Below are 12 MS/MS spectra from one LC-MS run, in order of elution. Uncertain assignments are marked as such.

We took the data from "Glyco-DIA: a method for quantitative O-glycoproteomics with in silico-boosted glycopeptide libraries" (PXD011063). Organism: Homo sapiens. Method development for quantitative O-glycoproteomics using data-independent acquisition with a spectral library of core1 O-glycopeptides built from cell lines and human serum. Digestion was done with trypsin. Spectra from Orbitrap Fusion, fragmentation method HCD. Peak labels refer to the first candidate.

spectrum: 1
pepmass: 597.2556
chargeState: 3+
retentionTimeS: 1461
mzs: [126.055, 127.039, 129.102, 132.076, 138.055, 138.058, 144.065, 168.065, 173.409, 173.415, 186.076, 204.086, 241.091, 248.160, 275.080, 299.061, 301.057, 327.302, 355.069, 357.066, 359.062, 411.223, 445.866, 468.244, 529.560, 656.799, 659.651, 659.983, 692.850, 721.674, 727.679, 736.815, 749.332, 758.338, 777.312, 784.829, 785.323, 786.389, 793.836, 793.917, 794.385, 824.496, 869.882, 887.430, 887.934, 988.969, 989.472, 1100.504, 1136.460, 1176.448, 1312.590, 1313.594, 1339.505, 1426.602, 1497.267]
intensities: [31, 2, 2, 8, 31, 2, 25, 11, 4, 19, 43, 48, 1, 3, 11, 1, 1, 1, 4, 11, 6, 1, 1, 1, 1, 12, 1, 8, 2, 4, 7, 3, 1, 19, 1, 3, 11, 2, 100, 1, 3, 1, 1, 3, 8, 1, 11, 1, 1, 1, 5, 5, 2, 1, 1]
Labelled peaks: 793.836 [Y0(2+)], 204.086 [HexNAc oxonium], 186.076 [HexNAc-H2O oxonium], 138.055 [HexNAc fragment oxonium], 144.065 [HexNAc fragment oxonium], 656.799 [y11(2+)], 168.065 [HexNAc-2H2O oxonium], 275.080 [b2], 1313.594 [y11 iso1], 1312.590 [y11], 736.815 [y12(2+)], 248.160 [y2], 1339.505 [b11], 129.102 [y1-18], 529.560 [Y0(3+)], 1176.448 [b10], 1100.504 [y9], 411.223 [y3], 468.244 [y4]
Candidate: NC(+57.02)PDRTC(+57.02)QSGYTK and O-linked sugar of composition HexNAc1 (+203.079 Da), position not fixed by the fragments (90%)

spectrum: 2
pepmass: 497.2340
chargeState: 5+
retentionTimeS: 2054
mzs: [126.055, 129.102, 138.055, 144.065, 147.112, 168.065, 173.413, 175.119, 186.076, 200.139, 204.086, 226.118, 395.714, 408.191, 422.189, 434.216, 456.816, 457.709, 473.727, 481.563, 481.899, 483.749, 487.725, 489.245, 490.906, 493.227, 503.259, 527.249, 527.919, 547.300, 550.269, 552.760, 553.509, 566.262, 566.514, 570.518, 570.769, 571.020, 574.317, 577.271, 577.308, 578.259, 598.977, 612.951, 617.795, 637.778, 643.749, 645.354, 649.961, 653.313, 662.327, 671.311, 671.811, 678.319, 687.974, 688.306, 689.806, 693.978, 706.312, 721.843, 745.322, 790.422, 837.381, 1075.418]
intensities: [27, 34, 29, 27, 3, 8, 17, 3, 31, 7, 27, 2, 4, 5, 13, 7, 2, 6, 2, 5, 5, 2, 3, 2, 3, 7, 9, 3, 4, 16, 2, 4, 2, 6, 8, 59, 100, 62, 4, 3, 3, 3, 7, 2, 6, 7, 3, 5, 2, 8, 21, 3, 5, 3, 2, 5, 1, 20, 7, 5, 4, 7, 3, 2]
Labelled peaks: 570.769 [Y0(4+) iso1], 571.020 [Y0(4+) iso2], 570.518 [Y0(4+)], 186.076 [HexNAc-H2O oxonium], 138.055 [HexNAc fragment oxonium], 144.065 [HexNAc fragment oxonium], 204.086 [HexNAc oxonium], 662.327 [y5], 693.978 [y18(3+)], 547.300 [y4], 503.259 [y8(2+)], 653.313 [y12(2+)], 168.065 [HexNAc-2H2O oxonium], 637.778 [b12(2+)], 434.216 [y3], 200.139 [b2], 790.422 [y6], 617.795 [y11(2+)], 721.843 [y13(2+)], 481.899 [y13(3+) iso1], 481.563 [y13(3+)], 745.322 [b14(2+)], 395.714 [y6(2+)], 578.259 [b16(3+)], 837.381 [b7], 175.119 [y1], 527.249 [y14(3+)], 487.725 [b8(2+)], 612.951 [y16(3+)]
Candidate: AKNEQEHHAGGDS(+203.08)QKDIMQR (90%)
PTMs: O-linked sugar of composition HexNAc1 on S13
Protein's organism: Homo sapiens

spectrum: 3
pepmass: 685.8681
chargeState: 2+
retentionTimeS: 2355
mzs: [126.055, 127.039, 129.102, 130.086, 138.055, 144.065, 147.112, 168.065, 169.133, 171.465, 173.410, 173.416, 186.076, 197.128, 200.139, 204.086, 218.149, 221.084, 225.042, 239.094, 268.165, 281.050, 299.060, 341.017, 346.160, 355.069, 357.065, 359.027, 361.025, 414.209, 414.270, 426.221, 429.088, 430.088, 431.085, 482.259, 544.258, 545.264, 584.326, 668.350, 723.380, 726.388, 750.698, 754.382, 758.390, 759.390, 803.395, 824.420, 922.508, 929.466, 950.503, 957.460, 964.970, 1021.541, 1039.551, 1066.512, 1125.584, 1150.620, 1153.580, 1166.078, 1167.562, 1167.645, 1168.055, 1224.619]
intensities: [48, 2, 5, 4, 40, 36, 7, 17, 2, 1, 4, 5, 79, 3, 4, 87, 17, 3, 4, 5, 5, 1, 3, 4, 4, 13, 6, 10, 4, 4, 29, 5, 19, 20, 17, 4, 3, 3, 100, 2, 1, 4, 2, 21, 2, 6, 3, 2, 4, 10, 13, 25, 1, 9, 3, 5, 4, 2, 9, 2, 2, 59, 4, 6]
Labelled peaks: 584.326 [Y0(2+)], 204.086 [HexNAc oxonium], 186.076 [HexNAc-H2O oxonium], 1167.645 [Y0], 138.055 [HexNAc fragment oxonium], 144.065 [HexNAc fragment oxonium], 414.270 [y4], 754.382 [b8], 168.065 [HexNAc-2H2O oxonium], 218.149 [y2], 950.503 [b10], 1021.541 [b11], 147.112 [y1], 268.165 [internal-PVA], 129.102 [y1-18], 426.221 [b9(2+)], 726.388 [a8], 414.209 [b4], 130.086 [y1-17], 922.508 [a10], 200.139 [y2-18], 197.128 [internal-VP], 169.133 [internal-VP-28]
Candidate: GRAES(+203.08)PGVPVAK (90%)
PTMs: O-linked sugar of composition HexNAc1 on S5
Protein's organism: Homo sapiens

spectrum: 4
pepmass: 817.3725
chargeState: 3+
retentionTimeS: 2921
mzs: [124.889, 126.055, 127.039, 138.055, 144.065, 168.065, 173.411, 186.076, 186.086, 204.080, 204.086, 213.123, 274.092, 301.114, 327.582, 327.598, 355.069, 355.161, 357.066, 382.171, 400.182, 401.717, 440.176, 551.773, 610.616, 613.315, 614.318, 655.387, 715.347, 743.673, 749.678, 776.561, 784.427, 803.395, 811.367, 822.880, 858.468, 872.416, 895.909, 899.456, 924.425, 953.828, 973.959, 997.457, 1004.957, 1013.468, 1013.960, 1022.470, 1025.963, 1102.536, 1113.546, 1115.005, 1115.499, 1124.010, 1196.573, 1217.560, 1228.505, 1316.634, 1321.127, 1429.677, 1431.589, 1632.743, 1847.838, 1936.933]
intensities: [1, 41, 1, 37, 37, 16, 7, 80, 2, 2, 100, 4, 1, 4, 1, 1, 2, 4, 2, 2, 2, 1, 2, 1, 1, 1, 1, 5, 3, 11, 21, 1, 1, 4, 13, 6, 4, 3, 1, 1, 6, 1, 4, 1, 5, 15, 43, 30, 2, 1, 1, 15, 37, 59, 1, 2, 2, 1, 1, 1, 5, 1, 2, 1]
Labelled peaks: 204.086 [HexNAc oxonium], 186.076 [HexNAc-H2O oxonium], 1124.010 [Y1(2+)], 144.065 [HexNAc fragment oxonium], 138.055 [HexNAc fragment oxonium], 1022.470 [Y0(2+)], 749.678 [Y1(3+)], 168.065 [HexNAc-2H2O oxonium], 822.880 [y16(2+)], 655.387 [y6], 301.114 [b3], 872.416 [y17(2+)], 715.347 [y13(2+)], 400.182 [b4], 382.171 [b4-18], 440.176 [b5-17], 186.086 [b2], 997.457 [y9-17], 1429.677 [y13], 1113.546 [y10], 899.456 [y8], 784.427 [y7]
Candidate: QGDVGGTC(+57.02)GVVDDEPRPTGK with O-linked sugar of composition HexNAc2 (+406.159 Da) (unlocalised) (90%)

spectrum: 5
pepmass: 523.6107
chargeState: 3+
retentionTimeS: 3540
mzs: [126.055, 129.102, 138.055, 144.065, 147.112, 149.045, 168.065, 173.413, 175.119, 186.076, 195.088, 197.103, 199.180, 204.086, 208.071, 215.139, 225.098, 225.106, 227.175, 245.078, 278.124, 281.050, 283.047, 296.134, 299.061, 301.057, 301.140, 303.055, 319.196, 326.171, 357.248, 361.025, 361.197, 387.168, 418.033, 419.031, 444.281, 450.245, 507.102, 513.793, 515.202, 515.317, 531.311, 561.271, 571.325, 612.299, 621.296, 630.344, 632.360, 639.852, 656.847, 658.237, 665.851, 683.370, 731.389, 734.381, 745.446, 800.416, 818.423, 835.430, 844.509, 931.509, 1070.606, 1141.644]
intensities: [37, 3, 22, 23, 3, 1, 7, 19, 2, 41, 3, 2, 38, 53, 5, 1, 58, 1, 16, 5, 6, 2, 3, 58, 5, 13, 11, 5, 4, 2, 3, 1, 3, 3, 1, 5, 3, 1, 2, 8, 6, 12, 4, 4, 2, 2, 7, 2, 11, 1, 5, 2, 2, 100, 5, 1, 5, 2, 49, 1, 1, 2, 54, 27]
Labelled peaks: 683.370 [Y0(2+)], 225.098 [b2], 296.134 [b3], 1070.606 [y10], 204.086 [HexNAc oxonium], 186.076 [HexNAc-H2O oxonium], 1141.644 [y11], 144.065 [HexNAc fragment oxonium], 138.055 [HexNAc fragment oxonium], 632.360 [y6], 168.065 [HexNAc-2H2O oxonium], 621.296 [b6], 278.124 [b3-18], 745.446 [y7], 531.311 [y5], 357.248 [y3], 147.112 [y1], 444.281 [y4], 129.102 [y1-18], 571.325 [y11(2+)], 197.103 [a2], 326.171 [internal-PEV], 844.509 [y8], 215.139 [internal-IT], 639.852 [y12(2+)], 734.381 [b7], 835.430 [b8]
Candidate: SHAPEVITSSPLK + O-linked sugar of composition HexNAc1 (+203.079 Da) (site open) (90%)

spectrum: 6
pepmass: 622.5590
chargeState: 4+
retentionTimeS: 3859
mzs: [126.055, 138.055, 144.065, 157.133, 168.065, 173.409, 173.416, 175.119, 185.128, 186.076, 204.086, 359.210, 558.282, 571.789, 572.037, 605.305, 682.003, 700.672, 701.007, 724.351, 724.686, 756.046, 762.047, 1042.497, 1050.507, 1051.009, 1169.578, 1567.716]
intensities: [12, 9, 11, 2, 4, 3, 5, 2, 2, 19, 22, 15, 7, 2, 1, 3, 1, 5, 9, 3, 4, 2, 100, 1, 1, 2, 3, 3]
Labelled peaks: none made
Candidate: no reliable match

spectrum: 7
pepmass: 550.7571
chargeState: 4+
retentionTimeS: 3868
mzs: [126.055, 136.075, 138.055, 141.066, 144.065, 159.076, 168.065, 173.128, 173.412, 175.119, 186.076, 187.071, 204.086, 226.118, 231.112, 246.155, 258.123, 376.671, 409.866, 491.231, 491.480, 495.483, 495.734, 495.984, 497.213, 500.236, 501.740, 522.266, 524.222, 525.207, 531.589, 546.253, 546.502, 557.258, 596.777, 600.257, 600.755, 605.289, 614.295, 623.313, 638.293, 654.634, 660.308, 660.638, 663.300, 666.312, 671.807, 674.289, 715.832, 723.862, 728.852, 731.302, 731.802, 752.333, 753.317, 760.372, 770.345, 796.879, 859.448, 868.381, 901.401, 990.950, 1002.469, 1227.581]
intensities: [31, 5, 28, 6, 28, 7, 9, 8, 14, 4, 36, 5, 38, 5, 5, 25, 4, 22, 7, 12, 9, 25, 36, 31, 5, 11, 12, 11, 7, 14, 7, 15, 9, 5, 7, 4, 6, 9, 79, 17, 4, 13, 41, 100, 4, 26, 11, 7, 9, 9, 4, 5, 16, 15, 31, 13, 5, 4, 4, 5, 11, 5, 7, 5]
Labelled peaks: 614.295 [y10(2+)], 204.086 [HexNAc oxonium], 186.076 [HexNAc-H2O oxonium], 753.317 [b6-17], 144.065 [HexNAc fragment oxonium], 138.055 [HexNAc fragment oxonium], 666.312 [Y0(3+)], 246.155 [y2], 376.671 [b6-18(2+)], 623.313 [y5], 546.253 [b9-18(2+)], 752.333 [b6-18], 525.207 [b4-17], 760.372 [y6], 501.740 [y8(2+)], 671.807 [y11(2+)], 522.266 [y4], 605.289 [y10-18(2+)], 168.065 [HexNAc-2H2O oxonium], 524.222 [b4-18], 409.866 [y10(3+)], 1002.469 [y8], 531.589 [y13(3+)], 1227.581 [y10], 226.118 [internal-PQ], 770.345 [b6], 557.258 [y9-17(2+)], 663.300 [y11-17(2+)], 175.119 [y1], 796.879 [y13(2+)], 258.123 [b2-18], 638.293 [b5-17]
Candidate: QFEHLDPQNQHT(+203.08)FEAR (90%)
PTMs: O-linked sugar of composition HexNAc1 on T12
Protein's organism: Homo sapiens

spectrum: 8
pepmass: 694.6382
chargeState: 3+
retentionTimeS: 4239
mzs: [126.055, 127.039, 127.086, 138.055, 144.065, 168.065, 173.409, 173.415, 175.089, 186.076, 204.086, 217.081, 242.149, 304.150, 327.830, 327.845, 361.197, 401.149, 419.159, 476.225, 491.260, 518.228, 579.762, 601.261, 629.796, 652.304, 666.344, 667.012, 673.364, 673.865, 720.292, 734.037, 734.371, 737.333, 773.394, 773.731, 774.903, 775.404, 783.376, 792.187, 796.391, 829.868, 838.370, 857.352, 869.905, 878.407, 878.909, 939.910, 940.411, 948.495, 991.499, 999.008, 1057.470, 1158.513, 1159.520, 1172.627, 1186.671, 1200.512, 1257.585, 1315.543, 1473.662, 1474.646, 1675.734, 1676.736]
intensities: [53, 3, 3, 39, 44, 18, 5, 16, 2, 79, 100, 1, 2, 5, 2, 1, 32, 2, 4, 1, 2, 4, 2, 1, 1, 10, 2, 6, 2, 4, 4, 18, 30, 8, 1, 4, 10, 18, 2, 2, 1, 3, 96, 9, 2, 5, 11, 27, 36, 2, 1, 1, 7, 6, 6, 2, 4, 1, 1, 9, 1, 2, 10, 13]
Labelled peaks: 204.086 [HexNAc oxonium], 838.370 [Y0(2+)], 186.076 [HexNAc-H2O oxonium], 144.065 [HexNAc fragment oxonium], 138.055 [HexNAc fragment oxonium], 940.411 [Y1(2+) iso1], 361.197 [y2], 939.910 [Y1(2+)], 168.065 [HexNAc-2H2O oxonium], 1676.736 [Y0 iso1], 1675.734 [Y0], 857.352 [y6], 1315.543 [b12], 737.333 [y12(2+)], 1057.470 [y8], 1159.520 [y9 iso1], 1158.513 [y9], 419.159 [b4], 720.292 [y5], 518.228 [b5], 401.149 [b4-18], 579.762 [y9(2+)], 175.089 [a2], 1257.585 [y10], 217.081 [internal-SE], 476.225 [y3], 1473.662 [y12], 1200.512 [b11], 601.261 [b6-18]
Candidate: AMSEVTSLHEDDWR plus O-linked sugar of composition HexNAc2 (+406.159 Da), site not determined (90%)

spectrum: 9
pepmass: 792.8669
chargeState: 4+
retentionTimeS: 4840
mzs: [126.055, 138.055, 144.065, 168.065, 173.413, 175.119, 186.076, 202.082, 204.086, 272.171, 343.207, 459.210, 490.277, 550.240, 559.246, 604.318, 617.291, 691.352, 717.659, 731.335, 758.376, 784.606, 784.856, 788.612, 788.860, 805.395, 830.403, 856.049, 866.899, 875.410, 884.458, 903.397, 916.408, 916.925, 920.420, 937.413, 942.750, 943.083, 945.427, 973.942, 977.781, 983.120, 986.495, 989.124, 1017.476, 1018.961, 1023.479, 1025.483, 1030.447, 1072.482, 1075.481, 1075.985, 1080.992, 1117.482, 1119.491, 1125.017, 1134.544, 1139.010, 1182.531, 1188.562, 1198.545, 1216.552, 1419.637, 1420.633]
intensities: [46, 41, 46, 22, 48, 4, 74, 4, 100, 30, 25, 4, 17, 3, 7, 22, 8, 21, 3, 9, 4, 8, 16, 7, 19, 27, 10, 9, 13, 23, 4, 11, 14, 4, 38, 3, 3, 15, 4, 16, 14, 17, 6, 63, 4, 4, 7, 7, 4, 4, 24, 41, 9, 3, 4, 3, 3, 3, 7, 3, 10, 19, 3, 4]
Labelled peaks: 204.086 [HexNAc oxonium], 186.076 [HexNAc-H2O oxonium], 989.124 [Y0(3+)], 144.065 [HexNAc fragment oxonium], 138.055 [HexNAc fragment oxonium], 920.420 [y8], 272.171 [y2], 805.395 [y7], 343.207 [y3], 875.410 [y15(2+)], 168.065 [HexNAc-2H2O oxonium], 604.318 [y5], 691.352 [y6], 1216.552 [b11], 490.277 [y4], 973.942 [b17(2+)], 916.408 [b8], 866.899 [y15-17(2+)], 903.397 [y8-17], 1198.545 [b11-18], 1080.992 [b19(2+)], 731.335 [internal-PKDFEN], 617.291 [internal-PKDFE], 559.246 [b10(2+)], 1025.483 [y18(2+)], 1023.479 [b18(2+)], 175.119 [y1], 916.925 [b16(2+)], 1072.482 [b19-17(2+)], 1030.447 [b9], 202.082 [internal-SN], 1117.482 [b10], 1188.562 [a11], 550.240 [b10-18(2+)]
Candidate: VRTDSNNENSVPKDFENVDNSNFAPR with O-linked sugar of composition HexNAc1 (+203.079 Da); the site is not settled (90%)

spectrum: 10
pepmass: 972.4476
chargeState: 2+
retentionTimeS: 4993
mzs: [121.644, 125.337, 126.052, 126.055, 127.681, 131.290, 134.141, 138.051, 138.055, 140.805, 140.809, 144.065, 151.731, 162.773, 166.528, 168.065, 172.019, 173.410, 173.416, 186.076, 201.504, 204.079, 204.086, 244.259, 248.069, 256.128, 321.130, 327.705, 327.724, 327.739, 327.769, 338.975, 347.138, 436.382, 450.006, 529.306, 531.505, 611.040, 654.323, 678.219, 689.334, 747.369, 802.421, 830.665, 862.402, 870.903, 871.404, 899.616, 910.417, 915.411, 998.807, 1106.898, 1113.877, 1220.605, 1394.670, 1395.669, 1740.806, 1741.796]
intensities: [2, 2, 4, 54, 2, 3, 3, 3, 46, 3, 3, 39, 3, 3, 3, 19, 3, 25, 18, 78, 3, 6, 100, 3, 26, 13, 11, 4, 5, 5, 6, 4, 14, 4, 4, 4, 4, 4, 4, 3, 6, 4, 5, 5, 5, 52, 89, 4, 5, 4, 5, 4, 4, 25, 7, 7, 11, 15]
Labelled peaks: 204.086 [HexNAc oxonium], 871.404 [Y0(2+) iso1], 186.076 [HexNAc-H2O oxonium], 870.903 [Y0(2+)], 138.055 [HexNAc fragment oxonium], 144.065 [HexNAc fragment oxonium], 248.069 [b2], 1220.605 [y11], 168.065 [HexNAc-2H2O oxonium], 1741.796 [Y0 iso1], 347.138 [b3], 1740.806 [Y0], 1395.669 [y13 iso1], 1394.670 [y13], 689.334 [y6], 802.421 [y7], 747.369 [y14(2+)], 529.306 [y5], 654.323 [y12(2+)]
Candidate: SC(+57.02)VSSPYGTLC(+57.02)SGPLR + O-linked sugar of composition HexNAc1 (+203.079 Da) (site open) (90%)

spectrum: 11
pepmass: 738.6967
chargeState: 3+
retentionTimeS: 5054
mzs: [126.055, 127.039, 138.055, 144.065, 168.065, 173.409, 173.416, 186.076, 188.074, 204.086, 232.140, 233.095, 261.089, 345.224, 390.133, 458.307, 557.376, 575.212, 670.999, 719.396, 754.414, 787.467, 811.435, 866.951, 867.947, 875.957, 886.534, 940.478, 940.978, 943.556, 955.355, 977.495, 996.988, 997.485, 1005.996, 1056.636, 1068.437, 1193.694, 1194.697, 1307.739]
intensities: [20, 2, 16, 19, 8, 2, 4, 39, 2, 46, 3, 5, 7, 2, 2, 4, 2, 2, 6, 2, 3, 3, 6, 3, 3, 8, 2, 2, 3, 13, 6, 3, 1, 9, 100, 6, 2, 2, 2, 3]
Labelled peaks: 1005.996 [Y0(2+)], 204.086 [HexNAc oxonium], 186.076 [HexNAc-H2O oxonium], 144.065 [HexNAc fragment oxonium], 138.055 [HexNAc fragment oxonium], 943.556 [y9], 168.065 [HexNAc-2H2O oxonium], 875.957 [y16(2+)], 261.089 [b2], 670.999 [Y0(3+)], 811.435 [y15(2+)], 955.355 [b8], 1056.636 [y10], 233.095 [a2], 458.307 [y4], 787.467 [y7], 754.414 [y14(2+)], 940.978 [y17(2+) iso1], 1307.739 [y12], 232.140 [y2], 866.951 [y16-18(2+)], 886.534 [y8], 1194.697 [y11 iso1], 940.478 [y17(2+)], 1193.694 [y11], 557.376 [y5], 345.224 [y3], 575.212 [b5], 390.133 [b3], 1068.437 [b9]
Candidate: MEENAENHIGVT(+203.08)EVLLGR (90%)
PTMs: O-linked sugar of composition HexNAc1 on T12
Protein's organism: Homo sapiens

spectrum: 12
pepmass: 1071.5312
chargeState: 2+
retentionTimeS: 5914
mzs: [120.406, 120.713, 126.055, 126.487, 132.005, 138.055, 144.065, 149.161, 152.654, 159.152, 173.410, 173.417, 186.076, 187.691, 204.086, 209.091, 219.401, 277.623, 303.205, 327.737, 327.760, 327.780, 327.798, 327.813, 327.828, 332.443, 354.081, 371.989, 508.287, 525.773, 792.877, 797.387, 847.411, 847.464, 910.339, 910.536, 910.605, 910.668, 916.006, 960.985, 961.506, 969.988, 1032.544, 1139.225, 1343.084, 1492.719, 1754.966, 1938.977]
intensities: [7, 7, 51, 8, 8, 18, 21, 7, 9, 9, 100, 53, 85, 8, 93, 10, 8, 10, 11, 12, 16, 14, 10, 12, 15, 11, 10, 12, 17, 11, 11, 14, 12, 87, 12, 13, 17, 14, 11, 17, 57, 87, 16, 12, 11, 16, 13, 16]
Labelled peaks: none made
Candidate: none found